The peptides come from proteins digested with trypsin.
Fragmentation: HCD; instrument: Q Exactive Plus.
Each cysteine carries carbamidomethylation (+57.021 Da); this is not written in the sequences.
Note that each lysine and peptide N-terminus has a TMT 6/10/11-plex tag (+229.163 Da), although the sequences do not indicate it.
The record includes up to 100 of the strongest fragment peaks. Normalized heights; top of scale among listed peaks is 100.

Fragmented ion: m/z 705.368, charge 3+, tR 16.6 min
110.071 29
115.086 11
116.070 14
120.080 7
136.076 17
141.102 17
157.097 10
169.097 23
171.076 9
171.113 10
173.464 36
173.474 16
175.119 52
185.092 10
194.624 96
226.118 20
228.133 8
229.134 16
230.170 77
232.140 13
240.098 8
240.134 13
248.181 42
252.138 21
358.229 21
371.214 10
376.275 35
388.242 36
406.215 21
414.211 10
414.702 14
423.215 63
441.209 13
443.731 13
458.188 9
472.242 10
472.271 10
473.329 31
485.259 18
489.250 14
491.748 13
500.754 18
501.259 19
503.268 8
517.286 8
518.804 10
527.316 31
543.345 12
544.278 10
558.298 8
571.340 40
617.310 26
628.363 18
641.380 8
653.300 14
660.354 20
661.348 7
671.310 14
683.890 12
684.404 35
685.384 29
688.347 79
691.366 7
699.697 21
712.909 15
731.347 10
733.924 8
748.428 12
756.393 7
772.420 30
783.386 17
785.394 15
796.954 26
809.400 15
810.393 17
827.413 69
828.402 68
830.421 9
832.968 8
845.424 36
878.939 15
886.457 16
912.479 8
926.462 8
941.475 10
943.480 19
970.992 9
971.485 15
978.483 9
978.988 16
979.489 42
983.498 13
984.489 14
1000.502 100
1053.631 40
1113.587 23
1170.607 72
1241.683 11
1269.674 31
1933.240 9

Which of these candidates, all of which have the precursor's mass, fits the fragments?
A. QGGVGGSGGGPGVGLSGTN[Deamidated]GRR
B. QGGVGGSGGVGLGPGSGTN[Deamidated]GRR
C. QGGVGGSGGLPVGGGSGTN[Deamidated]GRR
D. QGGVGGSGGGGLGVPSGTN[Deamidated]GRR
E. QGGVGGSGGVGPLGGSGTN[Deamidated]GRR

D fits best. Matched fragment ions of the b and y series: 15 for A, 14 for B, 14 for C, 21 for D and 14 for E.

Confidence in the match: 99%
Explained peaks: y1 +R at 175.119, y3 +GR at 388.242, y3^2+ at 194.624, y4 +N[Deamidated] at 503.268, y4^2+ at 252.138, y8 at 845.424, y8^2+ at 423.215, y10^2+ +GV at 501.259, y21^2+ at 878.939, b1 +Q at 358.229, b3 +GG at 472.271, b4 +V at 571.340, b5 +G at 628.363, b6 +G at 685.384, b7 +S at 772.420, b9 +GG at 886.457, b10 +G at 943.480, b11 +G at 1000.502, b12 +L at 1113.587, b13 +G at 1170.607, b14 +V at 1269.674, y3-NH3 at 371.214, y4-H2O at 485.259, y7-NH3 at 731.347, y8-H2O at 827.413, y8-NH3 at 828.402, y8-H2O^2+ at 414.211, y8-NH3^2+ at 414.702, y10-H2O at 983.498, y10-NH3 at 984.489, b10-NH3 at 926.462, a4 at 543.345, a14 at 1241.683, p-NH3^3+ at 699.697, int. GV at 157.097, int. GL at 171.113, int. PS at 185.092, int. GGL at 228.133, int. PSGTN[Deamidated] at 458.188, intact tag at 230.170